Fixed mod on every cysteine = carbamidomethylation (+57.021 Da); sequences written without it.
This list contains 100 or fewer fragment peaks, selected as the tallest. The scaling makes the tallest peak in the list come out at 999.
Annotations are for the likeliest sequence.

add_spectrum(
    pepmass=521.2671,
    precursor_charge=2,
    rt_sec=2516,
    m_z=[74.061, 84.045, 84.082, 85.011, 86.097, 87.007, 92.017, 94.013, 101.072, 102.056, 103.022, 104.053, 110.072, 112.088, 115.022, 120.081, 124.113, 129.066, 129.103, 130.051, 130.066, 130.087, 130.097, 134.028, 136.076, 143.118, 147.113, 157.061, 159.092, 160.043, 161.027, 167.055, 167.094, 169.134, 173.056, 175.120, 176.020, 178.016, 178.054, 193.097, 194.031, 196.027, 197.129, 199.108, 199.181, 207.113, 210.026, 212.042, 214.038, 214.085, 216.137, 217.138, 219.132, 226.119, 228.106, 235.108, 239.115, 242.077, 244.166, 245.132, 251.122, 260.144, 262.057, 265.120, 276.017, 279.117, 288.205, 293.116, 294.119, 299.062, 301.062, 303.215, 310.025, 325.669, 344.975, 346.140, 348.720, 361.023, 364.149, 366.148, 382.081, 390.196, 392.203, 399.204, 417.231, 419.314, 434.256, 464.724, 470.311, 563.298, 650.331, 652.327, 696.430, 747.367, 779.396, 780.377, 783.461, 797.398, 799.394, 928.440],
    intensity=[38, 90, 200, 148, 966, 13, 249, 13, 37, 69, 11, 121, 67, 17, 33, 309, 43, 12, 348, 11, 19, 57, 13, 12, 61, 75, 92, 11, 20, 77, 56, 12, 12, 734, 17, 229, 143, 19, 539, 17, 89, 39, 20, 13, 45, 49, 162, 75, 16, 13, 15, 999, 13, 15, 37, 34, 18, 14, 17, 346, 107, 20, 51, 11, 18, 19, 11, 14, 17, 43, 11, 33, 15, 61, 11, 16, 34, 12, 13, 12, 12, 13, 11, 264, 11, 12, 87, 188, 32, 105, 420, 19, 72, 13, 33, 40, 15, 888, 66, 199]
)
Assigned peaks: {"y1": 175.120, "y2": 303.215, "y3": 434.256, "y4": 563.298, "y5": 650.331, "y5²⁺": 325.669, "y6": 797.398, "y6²⁺": 399.204, "y7": 928.440, "y7²⁺": 464.724, "b2": 245.132, "b3": 392.203, "y3-NH3": 417.231, "y6-H2O": 779.396, "y6-NH3": 780.377, "y6-H2O²⁺": 390.196, "a2": 217.138, "internal FS-CO": 207.113, "internal FS": 235.108, "internal MF-CO": 251.122, "internal MK": 260.144, "internal MF": 279.117, "internal FSE-H2O": 346.140, "internal FSE": 364.149, "internal MFS": 366.148, "E-H2O immonium": 84.045, "K-NH3 immonium": 84.082, "L/I immonium": 86.097, "E immonium": 102.056, "M immonium": 104.053, "R-NH3 immonium": 112.088, "F immonium": 120.081}
Peptide: IMFSEMKR
Est. probability: 99%
Mods: none
Matched intensity: 59%
Cleavages seen: 7 of 7
Neutral mass: 1040.520 Da

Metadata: Biological source: Homo sapiens. Proteins were cut into peptides with trypsin. The fragmentation method was HCD.